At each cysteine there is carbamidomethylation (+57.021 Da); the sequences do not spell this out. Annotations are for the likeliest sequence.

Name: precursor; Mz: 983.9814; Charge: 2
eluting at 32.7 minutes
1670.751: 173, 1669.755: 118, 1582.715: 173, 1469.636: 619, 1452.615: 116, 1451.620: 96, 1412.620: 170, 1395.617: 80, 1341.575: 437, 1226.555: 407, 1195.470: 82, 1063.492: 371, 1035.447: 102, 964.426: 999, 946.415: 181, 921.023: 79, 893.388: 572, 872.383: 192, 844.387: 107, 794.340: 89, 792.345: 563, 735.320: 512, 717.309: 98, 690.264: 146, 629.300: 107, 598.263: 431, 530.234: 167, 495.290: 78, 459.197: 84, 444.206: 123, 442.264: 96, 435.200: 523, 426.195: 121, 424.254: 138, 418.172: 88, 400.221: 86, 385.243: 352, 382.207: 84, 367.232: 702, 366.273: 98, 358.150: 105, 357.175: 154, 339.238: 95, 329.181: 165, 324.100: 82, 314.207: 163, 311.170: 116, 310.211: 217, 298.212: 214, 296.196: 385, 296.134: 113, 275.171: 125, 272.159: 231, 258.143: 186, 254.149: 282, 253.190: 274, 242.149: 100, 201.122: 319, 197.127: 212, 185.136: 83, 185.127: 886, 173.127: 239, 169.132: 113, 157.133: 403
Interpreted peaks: 275.171 -> y2 | 435.200 -> y3 | 598.263 -> y4 | 735.320 -> y5 | 792.345 -> y6 | 893.388 -> y7 | 964.426 -> y8 | 1063.492 -> y9 | 1226.555 -> y10 | 1341.575 -> y11 | 1412.620 -> y12 | 1469.636 -> y13 | 1582.715 -> y14 | 1669.755 -> y15 | 185.127 -> b2 | 298.212 -> b3 | 385.243 -> b4 | 258.143 -> y2-NH3 | 418.172 -> y3-NH3 | 946.415 -> y8-H2O | 1451.620 -> y13-H2O | 1452.615 -> y13-NH3 | 367.232 -> b4-H2O | 157.133 -> a2 | 173.127 -> int(LS-CO) | 201.122 -> int(LS) | 242.149 -> int(LGA) | 254.149 -> int(ALS-H2O) | 272.159 -> int(ALS) | 296.134 -> int(TGH) | 296.196 -> int(LSL-H2O) | 314.207 -> int(LSL) | 324.100 -> int(YC) | 329.181 -> int(SLGA) | 357.175 -> int(LGAD) | 358.150 -> int(GHY) | 459.197 -> int(TGHY) | 1670.751 -> y15 M+1
Suggested sequence: IALSLGADYVATGHYCQK
Conf.: high, 99%
Alternatives: none
Formula: C87H135N23O27S
Monoisotopic mass: 1965.9618 Da
Share of listed intensity explained: 79%
Protein match: tRNA-specific 2-thiouridylase MnmA (mnmA, A5FHA9)
Protein positions: 112-129
Species: Flavobacterium johnsoniae
Neutral mass: 1965.948 Da

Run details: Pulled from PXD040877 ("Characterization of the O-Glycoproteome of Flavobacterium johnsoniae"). This one is from Flavobacterium johnsoniae UW101. Proteolysis was carried out with trypsin. Instrument: Orbitrap Fusion Lumos.